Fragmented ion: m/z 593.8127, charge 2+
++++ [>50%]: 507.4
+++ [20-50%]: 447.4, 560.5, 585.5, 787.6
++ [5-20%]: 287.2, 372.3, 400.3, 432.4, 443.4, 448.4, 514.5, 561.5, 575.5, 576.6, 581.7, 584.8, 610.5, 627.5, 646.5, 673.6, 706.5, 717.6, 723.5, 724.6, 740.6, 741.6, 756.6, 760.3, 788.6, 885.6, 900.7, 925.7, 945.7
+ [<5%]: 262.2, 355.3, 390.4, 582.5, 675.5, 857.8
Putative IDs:
* DGNINLLGQSR | 99%
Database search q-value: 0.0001
Ions assigned:
  447.4 y_4
  787.6 y_7
  560.5 y_5
  723.5 b_7-NH3
  740.6 b_7
  788.6 y_7 isotope
  584.8 p-H2O++
  627.5 b_6
  610.5 b_6-NH3
  673.6 y_6
  561.5 y_5 isotope
  900.7 y_8
  724.6 b_7-NH3 isotope
  925.7 b_9
  287.2 b_3
  400.3 b_4
  514.5 b_5
  448.4 y_4 isotope
  741.6 b_7 isotope
  262.2 y_2
  390.4 y_3

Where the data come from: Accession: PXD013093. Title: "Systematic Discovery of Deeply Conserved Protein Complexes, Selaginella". Biological source: Selaginella moellendorffii. Sample details: run type: fraction series; material: green tissue; extract: native protein extract, size exclusion chromatography; fraction: SEC fraction 26. The sample was digested using trypsin. The spectra were recorded on Orbitrap Fusion Lumos. The fragment scans are low resolution (about ±0.5 m/z).